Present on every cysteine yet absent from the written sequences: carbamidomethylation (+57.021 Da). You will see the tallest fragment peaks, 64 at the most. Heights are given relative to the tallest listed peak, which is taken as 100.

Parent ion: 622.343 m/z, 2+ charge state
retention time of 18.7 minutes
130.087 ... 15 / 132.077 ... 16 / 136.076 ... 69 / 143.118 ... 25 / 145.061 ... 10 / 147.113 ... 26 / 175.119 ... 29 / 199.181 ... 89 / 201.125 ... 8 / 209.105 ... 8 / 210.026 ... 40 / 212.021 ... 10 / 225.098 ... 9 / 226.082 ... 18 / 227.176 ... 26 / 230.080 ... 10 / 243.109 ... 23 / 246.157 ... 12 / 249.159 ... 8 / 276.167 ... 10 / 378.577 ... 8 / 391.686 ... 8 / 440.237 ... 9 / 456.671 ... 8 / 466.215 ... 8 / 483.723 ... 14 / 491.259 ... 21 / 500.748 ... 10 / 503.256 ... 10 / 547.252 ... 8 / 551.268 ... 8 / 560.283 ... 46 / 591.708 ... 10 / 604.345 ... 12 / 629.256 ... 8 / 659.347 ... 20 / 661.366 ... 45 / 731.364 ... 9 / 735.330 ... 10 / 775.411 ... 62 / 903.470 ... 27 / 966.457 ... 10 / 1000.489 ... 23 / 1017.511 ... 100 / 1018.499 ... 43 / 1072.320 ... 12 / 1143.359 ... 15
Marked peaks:
  175.119 y1
  199.181 a2
  227.176 b2
  243.109 int(NQ)
  276.167 y2
  491.259 y4
  500.748 y9-NH3^2
  604.345 y5
  661.366 y6
  775.411 y7
  903.470 y8
  1000.489 y9-NH3
  1017.511 y9
Best hit: LINQNGINTTR, probability 99%
Elemental formula: C51H90N18O18
Theoretical neutral mass: 1242.6680 Da
Explained intensity: 47%
Backbone bonds with an ion: 8 of 10
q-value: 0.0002
Stretches of unproven order: N8-T9

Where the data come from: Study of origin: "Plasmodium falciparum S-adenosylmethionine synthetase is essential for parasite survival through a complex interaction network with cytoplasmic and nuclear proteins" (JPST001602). Biotin labelling (50 µM); streptavidin bead enrichment; SP3 tryptic digestion; nanoLC on HSS-T3 C18 with a 40-min gradient; Orbitrap Exploris 480 positive-mode DDA Top10; label-free quantification in MaxQuant; three technical replicates. Sample conditions: organism: Plasmodium falciparum; strain: NF54; extract: streptavidin pull-down of biotinylated proteins; method: nanoLC-MS/MS Orbitrap Exploris 480 DDA positive mode. The peptides come from proteins digested with trypsin. Peptides were fragmented with HCD.